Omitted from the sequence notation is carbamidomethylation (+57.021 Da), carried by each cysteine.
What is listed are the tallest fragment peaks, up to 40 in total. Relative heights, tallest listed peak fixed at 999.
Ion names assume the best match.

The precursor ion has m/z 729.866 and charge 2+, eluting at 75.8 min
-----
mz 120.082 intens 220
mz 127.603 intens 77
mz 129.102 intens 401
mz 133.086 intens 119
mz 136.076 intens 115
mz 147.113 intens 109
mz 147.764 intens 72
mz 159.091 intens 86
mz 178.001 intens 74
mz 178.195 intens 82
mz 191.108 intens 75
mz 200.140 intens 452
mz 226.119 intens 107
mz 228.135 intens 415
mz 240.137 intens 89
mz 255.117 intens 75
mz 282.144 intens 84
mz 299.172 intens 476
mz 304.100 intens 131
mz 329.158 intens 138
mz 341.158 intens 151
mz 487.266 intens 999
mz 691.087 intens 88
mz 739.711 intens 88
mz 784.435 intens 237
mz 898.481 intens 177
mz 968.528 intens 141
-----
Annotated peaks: y1 147.113, y4 487.266, y7 784.435, y8 898.481, b2 228.135, b3 299.172, y1-18 129.102, b3-17 282.144, a2 200.140, W immonium 159.091
Proposed sequence: NLAMMNPSLPGWK (firm, 99%)
Elemental formula: C65H103N17O17S2; Calculated monoisotopic mass: 1457.7159 Da; Bonds covered: 6 of 12; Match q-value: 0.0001; Source protein: Phosphoenolpyruvate carboxykinase, cytosolic [GTP] (PCK1, P35558); Position in protein: 292-304; Neutral mass: 1457.717 Da; Residues the ladder does not order: N1-L2, P7-L9, P10-W12

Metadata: The sample was sourced from Homo sapiens. The sample: strain: SGBS; material: differentiating adipocytes (cells); treatment: adipogenic differentiation; extract: acetyl-lysine immunoaffinity enriched peptides. Protein cleavage by trypsin. Spectrometer: Q Exactive HF.